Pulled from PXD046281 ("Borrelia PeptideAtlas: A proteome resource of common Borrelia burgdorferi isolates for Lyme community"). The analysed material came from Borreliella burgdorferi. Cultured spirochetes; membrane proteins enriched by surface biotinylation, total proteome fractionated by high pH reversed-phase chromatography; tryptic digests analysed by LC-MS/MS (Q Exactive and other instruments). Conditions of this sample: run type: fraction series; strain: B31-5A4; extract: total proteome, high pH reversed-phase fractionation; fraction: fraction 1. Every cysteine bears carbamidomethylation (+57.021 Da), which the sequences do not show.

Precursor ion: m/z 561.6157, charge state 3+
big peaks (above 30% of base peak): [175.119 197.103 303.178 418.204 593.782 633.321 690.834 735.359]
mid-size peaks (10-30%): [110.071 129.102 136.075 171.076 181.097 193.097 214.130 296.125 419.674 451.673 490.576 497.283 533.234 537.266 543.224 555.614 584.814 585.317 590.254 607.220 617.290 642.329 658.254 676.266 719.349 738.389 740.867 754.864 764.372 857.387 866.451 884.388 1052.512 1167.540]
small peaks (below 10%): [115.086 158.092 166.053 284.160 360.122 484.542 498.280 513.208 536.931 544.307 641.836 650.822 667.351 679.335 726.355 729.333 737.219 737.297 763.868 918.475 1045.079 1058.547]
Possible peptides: unassigned